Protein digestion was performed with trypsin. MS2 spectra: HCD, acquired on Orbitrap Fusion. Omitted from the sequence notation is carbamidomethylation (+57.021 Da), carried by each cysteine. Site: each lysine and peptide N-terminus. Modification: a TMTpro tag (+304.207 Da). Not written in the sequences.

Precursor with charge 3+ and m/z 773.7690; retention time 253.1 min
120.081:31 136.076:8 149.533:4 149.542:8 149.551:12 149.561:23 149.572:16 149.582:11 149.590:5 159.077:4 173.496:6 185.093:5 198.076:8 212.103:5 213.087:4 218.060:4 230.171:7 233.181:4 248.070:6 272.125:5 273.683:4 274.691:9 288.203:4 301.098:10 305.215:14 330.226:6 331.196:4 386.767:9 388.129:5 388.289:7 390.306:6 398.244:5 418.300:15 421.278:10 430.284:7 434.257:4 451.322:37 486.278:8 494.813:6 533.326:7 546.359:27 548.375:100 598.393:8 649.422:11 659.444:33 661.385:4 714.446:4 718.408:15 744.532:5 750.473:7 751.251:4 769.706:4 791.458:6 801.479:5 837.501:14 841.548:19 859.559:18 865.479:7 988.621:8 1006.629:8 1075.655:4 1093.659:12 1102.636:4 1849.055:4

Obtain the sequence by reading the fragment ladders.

At charge 3+, a precursor m/z of 773.7690 gives a neutral mass of 2318.285 Da.

y series from the C-terminal end, starting value H2O + H+ (19.018):
y1 451.322: +432.304 = K(+304.21)
y2 548.375: +97.053 = P
y3 649.422: +101.047 = T
y4 750.473: +101.051 = T
y5 837.501: +87.028 = S
Final y -> MH+: 1481.79 = a gap, not read here

b ladder, read from the N-terminal end, beginning with a proton (1.007):
b1 418.300: +417.293 = L/I with the terminal +304.21
b2 546.359: +128.059 = Q
b3 659.444: +113.085 = L/I
b5 859.559: +200.115 = perhaps L/I + S, or T + V (order unknown)
b6 1006.629: +147.070 = F
b7 1093.659: +87.030 = S

The complement of y 837.501 lies 389.14 from b 1093.659: a gap, not read here

Partial sequence: LQL[200.115]FS[389.14]STTPK. L is written for L/I.

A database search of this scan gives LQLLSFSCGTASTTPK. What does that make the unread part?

LS accounts for the 200.115 gap (calc. 200.116).
C[Carbamidomethyl]GTA accounts for the 389.14 gap (calc. 389.137).
Calculated mass 2318.280 Da; observed 2318.285 Da.

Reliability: 99%
Identified fragments: [(548.38, "y_2"), (451.32, "y_1"), (659.44, "b_3"), (120.08, "immonium F"), (546.36, "b_2"), (841.55, "b_5-H2O"), (859.56, "b_5"), (418.30, "b_1"), (305.22, "whole tag"), (837.50, "y_5"), (1093.66, "b_7"), (649.42, "y_3"), (274.69, "y_2++"), (988.62, "b_6-H2O"), (1006.63, "b_6"), (750.47, "y_4"), (248.07, "int SC"), (390.31, "a_1"), (159.08, "int GT"), (218.06, "int CG"), (1075.66, "b_7-H2O")]